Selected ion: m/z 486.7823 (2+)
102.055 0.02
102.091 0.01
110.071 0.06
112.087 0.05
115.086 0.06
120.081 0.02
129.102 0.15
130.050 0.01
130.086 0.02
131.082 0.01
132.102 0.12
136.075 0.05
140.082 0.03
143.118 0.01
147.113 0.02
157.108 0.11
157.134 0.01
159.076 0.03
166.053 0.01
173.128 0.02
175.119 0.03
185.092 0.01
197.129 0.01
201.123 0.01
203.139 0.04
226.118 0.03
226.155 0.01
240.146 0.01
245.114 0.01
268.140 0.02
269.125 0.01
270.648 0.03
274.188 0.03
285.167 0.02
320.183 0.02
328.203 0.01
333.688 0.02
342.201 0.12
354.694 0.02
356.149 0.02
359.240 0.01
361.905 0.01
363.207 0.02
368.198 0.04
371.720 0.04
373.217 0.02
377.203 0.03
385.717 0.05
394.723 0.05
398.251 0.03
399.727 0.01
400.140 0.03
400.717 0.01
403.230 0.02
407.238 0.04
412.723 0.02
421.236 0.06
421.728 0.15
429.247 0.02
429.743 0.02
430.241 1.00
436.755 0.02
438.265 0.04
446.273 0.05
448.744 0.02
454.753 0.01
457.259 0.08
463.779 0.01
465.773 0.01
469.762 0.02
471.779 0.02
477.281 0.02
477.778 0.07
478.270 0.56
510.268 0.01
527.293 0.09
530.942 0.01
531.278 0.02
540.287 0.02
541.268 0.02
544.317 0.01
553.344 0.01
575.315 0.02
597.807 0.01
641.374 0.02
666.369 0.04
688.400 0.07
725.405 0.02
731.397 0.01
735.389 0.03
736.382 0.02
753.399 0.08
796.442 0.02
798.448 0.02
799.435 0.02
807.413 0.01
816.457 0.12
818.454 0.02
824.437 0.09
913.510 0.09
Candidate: RQLERSAL
How sure: secure, 99%
Other contenders: none
Intensity explained: 39%
Protein match: Methionine aminopeptidase 2 (METAP2, P50579)
Protein's organism: Homo sapiens
Precursor neutral mass: 971.550 Da
Stretches of unproven order: none
Fragment annotation: 132.10 is y1; 203.14 is y2; 446.27 is y4; 575.32 is y5; 688.40 is y6; 816.46 is y7; 285.17 is b2; 398.25 is b3; 527.29 is b4; 342.20 is b5++; 385.72 is b6++; 421.24 is b7++; 429.25 is y4-NH3; 798.45 is y7-H2O; 799.44 is y7-NH3; 399.73 is y7-H2O++; 268.14 is b2-NH3; 510.27 is b4-NH3; 666.37 is b5-NH3; 333.69 is b5-NH3++; 753.40 is b6-NH3; 377.20 is b6-NH3++; 824.44 is b7-NH3; 412.72 is b7-NH3++; 477.78 is precursor-H2O++; 478.27 is precursor-NH3++; 102.06 is imm(E); 112.09 is imm(R-NH3)

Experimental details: Sample organism: Homo sapiens. Experimental condition: strain: LP-1; material: cell line MHC class I immunopeptides; extract: 35% acetonitrile C18 elution. The peptides were measured without protease digestion. Instrument: Q Exactive (fragmentation by HCD).